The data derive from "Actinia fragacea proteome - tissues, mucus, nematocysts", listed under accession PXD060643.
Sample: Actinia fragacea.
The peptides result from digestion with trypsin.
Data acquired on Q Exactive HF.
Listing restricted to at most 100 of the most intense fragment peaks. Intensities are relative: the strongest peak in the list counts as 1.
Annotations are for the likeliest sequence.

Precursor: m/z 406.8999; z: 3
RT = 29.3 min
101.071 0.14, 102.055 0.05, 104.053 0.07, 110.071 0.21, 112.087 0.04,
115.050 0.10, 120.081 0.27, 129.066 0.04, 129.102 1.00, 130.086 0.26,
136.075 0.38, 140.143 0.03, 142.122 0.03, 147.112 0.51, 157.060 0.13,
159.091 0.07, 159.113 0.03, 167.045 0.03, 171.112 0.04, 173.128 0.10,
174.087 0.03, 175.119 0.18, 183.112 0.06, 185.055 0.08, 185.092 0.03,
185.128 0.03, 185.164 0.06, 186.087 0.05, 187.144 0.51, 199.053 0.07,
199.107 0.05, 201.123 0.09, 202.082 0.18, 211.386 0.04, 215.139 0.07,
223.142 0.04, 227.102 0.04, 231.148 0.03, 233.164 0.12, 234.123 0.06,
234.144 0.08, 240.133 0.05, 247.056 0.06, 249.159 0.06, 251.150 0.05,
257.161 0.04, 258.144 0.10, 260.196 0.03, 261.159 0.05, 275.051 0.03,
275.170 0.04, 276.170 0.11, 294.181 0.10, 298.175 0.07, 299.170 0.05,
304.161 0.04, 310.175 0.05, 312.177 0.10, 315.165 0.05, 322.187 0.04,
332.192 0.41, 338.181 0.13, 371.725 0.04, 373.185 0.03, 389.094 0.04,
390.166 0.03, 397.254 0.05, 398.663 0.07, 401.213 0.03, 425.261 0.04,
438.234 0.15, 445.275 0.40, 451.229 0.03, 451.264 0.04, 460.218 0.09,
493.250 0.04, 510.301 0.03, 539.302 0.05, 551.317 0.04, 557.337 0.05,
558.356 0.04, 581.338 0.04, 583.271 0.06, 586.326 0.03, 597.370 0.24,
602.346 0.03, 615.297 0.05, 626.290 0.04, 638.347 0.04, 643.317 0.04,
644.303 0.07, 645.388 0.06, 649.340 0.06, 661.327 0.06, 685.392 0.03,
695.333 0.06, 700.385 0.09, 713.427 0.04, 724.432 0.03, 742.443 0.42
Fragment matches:
* 147.112 = y1 +K
* 275.170 = y2 +Q
* 332.192 = y3 +G
* 445.275 = y4 +L
* 223.142 = y4^2
* 558.356 = y5 +I
* 645.388 = y6 +S
* 742.443 = y7 +P
* 371.725 = y7^2
* 202.082 = b2 +SN
* 661.327 = b6
* 129.102 = y1-18
* 130.086 = y1-17
* 257.161 = y2-18
* 258.144 = y2-17
* 315.165 = y3-17
* 724.432 = y7-18
* 185.055 = b2-17
* 460.218 = b4-17
* 643.317 = b6-18
* 644.303 = b6-17
* 174.087 = a2
* 298.175 = PSI internal
* 299.170 = LGQ internal
* 101.071 = Q immonium
* 120.081 = F immonium
Best hit: SNFKPSILGQK
Probability: 99%
Could also be: none
Modifications: none | Formula: C55H91N15O16 | Calculated mass: 1217.6768 Da | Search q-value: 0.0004 | Neutral mass: 1217.678 Da | Stretches of unproven order: S1-N2, F3-K4